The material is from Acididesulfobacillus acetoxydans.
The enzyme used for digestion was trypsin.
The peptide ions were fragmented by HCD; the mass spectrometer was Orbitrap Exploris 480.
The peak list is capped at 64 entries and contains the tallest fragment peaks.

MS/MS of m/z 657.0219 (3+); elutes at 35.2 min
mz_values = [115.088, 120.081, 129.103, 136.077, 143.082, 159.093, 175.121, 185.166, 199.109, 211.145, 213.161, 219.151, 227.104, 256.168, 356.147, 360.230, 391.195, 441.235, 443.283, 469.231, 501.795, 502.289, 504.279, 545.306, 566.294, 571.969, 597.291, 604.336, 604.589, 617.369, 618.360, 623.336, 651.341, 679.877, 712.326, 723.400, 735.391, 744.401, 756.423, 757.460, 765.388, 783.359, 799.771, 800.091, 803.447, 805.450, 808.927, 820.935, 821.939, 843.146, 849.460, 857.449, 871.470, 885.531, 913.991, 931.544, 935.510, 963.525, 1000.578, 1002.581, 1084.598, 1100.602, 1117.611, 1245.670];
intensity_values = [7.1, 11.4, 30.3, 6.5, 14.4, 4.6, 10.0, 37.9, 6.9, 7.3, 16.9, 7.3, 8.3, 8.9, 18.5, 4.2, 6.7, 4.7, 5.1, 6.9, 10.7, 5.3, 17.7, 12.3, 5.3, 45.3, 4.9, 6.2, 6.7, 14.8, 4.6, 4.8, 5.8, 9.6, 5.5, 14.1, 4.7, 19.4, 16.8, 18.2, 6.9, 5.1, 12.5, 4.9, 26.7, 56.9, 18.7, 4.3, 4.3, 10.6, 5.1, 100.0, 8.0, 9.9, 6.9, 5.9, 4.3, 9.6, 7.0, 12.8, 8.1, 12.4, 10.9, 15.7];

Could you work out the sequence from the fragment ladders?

From precursor m/z 657.0219 and charge 3+, the neutral mass comes to 1968.044 Da.

y ladder from the C-terminus, baseline water + proton = 19.018:
y1 175.121: +156.103 = R
y3 391.195: +216.074 = a mass that would fit C + L/I, or D + T, or E + S
y4 504.279: +113.084 = L/I
y5 617.369: +113.090 = L/I
y6 803.447: +186.078 = W
y7 931.544: +128.097 = K
y8 1002.581: +71.037 = A
y9 1117.611: +115.030 = D
y10 1245.670: +128.059 = Q
From the final y ion to the full peptide (MH+): 723.38 = an unread stretch

b ladder, starting at 1.007 for a proton, read from the N-terminus:
b2 143.082: +142.075 = possibly A + A
b3 256.168: +113.086 = L/I

Joining the ladders at b 256.168 and y 1245.670: 468.22 = an unread stretch

What the steps support is [gap 142.075]L[gap 468.22]QDAKWLL[gap 216.074]R; they leave the rest open. Mass does not tell L from I, so L stands for either.

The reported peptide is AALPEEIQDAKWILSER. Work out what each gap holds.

Gap 142.075 -> AA (142.074)
Gap 468.22 -> PEEI (468.222)
Gap 216.074 -> SE (216.075)
The peptide's calculated mass is 1968.032 Da.

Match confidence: 0.99
Assignments: y14++ 857.449; y14+++ 571.969; y6 803.447; y12++ 744.401; y13++ 808.927; internal PEE 356.147; y4 504.279; y10 1245.670; y5 617.369; b2 143.082; y8 1002.581; y9 1117.611; y8++ 501.795; y1 175.121; y11++ 679.877; b3 256.168; internal PE 227.104; internal LP 211.145; a2 115.088; internal LPEE 469.231; y15++ 913.991; internal PE-CO 199.109; y3 391.195; y7 931.544; parent-NH3+++ 651.341; internal PEEIQ 597.291; y10++ 623.336; y12-H2O++ 735.391; imm(W) 159.093